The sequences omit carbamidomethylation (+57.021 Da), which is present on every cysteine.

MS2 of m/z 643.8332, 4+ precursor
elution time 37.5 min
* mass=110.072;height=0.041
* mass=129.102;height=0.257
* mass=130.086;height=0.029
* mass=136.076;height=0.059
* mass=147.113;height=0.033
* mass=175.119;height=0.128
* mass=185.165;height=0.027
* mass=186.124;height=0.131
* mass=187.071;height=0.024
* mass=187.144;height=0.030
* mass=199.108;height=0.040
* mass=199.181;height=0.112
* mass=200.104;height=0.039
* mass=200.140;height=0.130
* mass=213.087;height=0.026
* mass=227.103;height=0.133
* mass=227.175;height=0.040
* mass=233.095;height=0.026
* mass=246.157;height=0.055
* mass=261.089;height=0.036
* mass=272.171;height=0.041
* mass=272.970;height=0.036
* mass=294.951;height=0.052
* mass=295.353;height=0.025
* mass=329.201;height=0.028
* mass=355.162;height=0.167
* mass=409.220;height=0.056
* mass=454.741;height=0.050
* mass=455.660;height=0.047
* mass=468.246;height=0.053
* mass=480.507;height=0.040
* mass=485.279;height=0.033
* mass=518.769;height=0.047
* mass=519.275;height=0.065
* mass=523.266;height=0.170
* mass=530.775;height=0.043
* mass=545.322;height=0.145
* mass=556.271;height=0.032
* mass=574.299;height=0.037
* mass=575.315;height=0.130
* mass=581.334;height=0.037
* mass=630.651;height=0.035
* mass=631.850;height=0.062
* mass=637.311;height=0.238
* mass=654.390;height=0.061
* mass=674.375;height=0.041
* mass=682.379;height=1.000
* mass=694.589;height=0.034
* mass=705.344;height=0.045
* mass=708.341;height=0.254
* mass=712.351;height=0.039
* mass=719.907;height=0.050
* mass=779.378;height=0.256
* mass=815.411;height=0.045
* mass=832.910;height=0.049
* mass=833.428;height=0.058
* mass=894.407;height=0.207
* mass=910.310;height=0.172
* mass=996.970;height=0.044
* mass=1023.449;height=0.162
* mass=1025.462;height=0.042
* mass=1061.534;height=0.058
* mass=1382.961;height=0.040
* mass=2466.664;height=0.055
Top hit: RQLFHPEQLITGKEDAANNYAR picked at isotope +1
Confidence: strong, 90%
Modified residues: none
Molecular formula: C112H175N35O35
Monoisotopic mass: 2570.2990 Da
Bonds covered: 15 of 21
Precursor neutral mass: 2571.304 Da (M+1 peak)
Matched peaks: 175.12 (y1); 246.16 (y2); 409.22 (y3); 523.27 (y4); 637.31 (y5); 708.34 (y6); 779.38 (y7); 894.41 (y8); 1023.45 (y9); 630.65 (y17³⁺); 545.32 (b4); 682.38 (b5); 454.74 (b7²⁺); 518.77 (b8²⁺); 575.32 (b9²⁺); 631.85 (b10²⁺); 186.12 (internal GK); 187.07 (internal DA); 199.11 (internal PE-CO); 199.18 (internal LI-CO); 227.10 (internal PE); 227.18 (internal LI); 355.16 (internal PEQ); 468.25 (internal PEQL); 581.33 (internal PEQLI); 110.07 (immonium H); 136.08 (immonium Y); 519.28 (b8²⁺ 13C)

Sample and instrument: Organism of origin: Homo sapiens. The peptide ions were fragmented by HCD.